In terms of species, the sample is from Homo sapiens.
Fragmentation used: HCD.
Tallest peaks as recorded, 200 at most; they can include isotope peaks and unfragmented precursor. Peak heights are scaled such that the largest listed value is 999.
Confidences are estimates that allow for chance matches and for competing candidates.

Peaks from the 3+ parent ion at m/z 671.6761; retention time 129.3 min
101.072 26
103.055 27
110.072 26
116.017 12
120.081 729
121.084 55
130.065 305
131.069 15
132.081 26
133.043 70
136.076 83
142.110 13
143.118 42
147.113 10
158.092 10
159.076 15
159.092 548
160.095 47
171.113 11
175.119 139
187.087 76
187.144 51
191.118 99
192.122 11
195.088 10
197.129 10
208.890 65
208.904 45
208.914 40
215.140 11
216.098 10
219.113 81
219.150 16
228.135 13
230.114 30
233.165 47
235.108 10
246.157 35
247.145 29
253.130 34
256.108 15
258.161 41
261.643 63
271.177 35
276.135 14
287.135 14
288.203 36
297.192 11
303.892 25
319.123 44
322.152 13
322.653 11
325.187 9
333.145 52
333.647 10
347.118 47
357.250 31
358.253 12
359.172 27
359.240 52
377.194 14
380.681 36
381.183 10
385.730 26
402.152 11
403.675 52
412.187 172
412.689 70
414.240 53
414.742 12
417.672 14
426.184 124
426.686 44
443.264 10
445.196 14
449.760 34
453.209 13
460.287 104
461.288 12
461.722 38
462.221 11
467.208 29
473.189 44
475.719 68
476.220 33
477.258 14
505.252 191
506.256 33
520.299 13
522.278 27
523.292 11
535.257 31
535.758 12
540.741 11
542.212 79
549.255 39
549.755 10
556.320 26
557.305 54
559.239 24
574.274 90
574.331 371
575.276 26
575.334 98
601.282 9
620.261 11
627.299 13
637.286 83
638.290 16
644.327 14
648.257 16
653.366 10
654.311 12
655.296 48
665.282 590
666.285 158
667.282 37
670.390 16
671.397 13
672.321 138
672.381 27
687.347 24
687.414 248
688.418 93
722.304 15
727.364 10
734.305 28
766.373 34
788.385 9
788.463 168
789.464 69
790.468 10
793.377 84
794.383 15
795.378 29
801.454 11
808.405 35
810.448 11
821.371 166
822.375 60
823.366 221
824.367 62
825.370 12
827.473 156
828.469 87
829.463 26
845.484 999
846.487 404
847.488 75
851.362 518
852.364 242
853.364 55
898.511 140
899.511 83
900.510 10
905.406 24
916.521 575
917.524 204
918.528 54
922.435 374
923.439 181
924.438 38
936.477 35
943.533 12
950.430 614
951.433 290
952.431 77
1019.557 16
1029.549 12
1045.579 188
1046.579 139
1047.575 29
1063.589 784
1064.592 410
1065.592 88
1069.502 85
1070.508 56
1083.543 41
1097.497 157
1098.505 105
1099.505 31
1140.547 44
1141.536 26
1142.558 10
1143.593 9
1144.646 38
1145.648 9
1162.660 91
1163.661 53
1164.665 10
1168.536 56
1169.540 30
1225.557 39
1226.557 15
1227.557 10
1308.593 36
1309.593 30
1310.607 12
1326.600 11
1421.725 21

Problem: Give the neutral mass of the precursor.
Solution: In daltons, 2012.006, from (m/z − 1.00728) × 3.

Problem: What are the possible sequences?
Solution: RYGQC(+57.02)WVFAGTLNTALR, 99%

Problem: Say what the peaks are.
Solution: 101.072 = Imm-Q | 120.081 = Imm-F | 121.084 = Imm-F M+1 | 133.043 = Imm-C(cam) | 136.076 = Imm-Y | 158.092 = y1-17 | 159.076 = int. GT | 159.092 = Imm-W | 160.095 = Imm-W M+1 | 175.119 = y1 | 187.144 = int. TL-28 | 191.118 = int. FA-28 | 192.122 = int. FA-28 M+1 | 197.129 = int. TL-18 | 215.140 = int. TL | 216.098 = int. NT | 219.113 = int. FA | 219.150 = int. VF-28 | 228.135 = int. LN | 230.114 = int. AGT | 247.145 = int. VF | 253.130 = b4(2+) | 271.177 = y2-17 | 276.135 = int. FAG | 287.135 = int. NTA | 288.203 = y2 | 319.123 = int. C(+57.02)W-28 | 333.145 = b5(2+) | 333.647 = b5(2+) M+1 | 347.118 = int. C(+57.02)W | 359.240 = y3 | 377.194 = b3 | 385.730 = y7-18(2+) | 414.240 = y8-18(2+) | 414.742 = y8-18(2+) M+1 | 417.672 = b6-17(2+) | 426.184 = b6(2+) | 426.686 = b6(2+) M+1 | 443.264 = y4-17 | 449.760 = y9-18(2+) | 460.287 = y4 | 461.288 = y4 M+1 | 467.208 = b7-17(2+) | 475.719 = b7(2+) | 476.220 = b7(2+) M+1 | 477.258 = a4 | 505.252 = b4 | 506.256 = b4 M+1 | 523.292 = y10-18(2+) | 540.741 = b8-17(2+) | 549.255 = b8(2+) | 549.755 = b8(2+) M+1 | 556.320 = y5-18 | 557.305 = y5-17 | 574.331 = y5 | 575.334 = y5 M+1 | 637.286 = a5 | 638.290 = a5 M+1 | 648.257 = b5-17 | 655.296 = b11-17(2+) | 665.282 = b5 | 666.285 = b5 M+1 | 667.282 = b5 M+2 | 687.414 = y6 | 688.418 = y6 M+1 | 788.463 = y7 | 789.464 = y7 M+1 | 790.468 = y7 M+2 | 823.366 = a6 | 824.367 = a6 M+1 | 825.370 = a6 M+2 | 827.473 = y8-18 | 828.469 = y8-18 M+1 | 845.484 = y8 | 846.487 = y8 M+1 | 847.488 = y8 M+2 | 851.362 = b6 | 852.364 = b6 M+1 | 853.364 = b6 M+2 | 898.511 = y9-18 | 899.511 = y9-18 M+1 | 900.510 = y9-18 M+2 | 916.521 = y9 | 917.524 = y9 M+1 | 918.528 = y9 M+2 | 922.435 = a7 | 923.439 = a7 M+1 | 924.438 = a7 M+2 | 950.430 = b7 | 951.433 = b7 M+1 | 952.431 = b7 M+2 | 1045.579 = y10-18 | 1046.579 = y10-18 M+1 | 1047.575 = y10-18 M+2 | 1063.589 = y10 | 1064.592 = y10 M+1 | 1065.592 = y10 M+2 | 1069.502 = a8 | 1070.508 = a8 M+1 | 1097.497 = b8 | 1098.505 = b8 M+1 | 1099.505 = b8 M+2 | 1140.547 = a9 | 1144.646 = y11-18 | 1145.648 = y11-18 M+1 | 1162.660 = y11 | 1163.661 = y11 M+1 | 1164.665 = y11 M+2 | 1168.536 = b9 | 1169.540 = b9 M+1 | 1225.557 = b10 | 1226.557 = b10 M+1 | 1227.557 = b10 M+2 | 1308.593 = b11-18 | 1309.593 = b11-18 M+1 | 1310.607 = b11-18 M+2 | 1326.600 = b11

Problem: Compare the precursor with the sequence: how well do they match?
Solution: Taking 671.6756 as the calculated m/z, the error equals +0.7 ppm.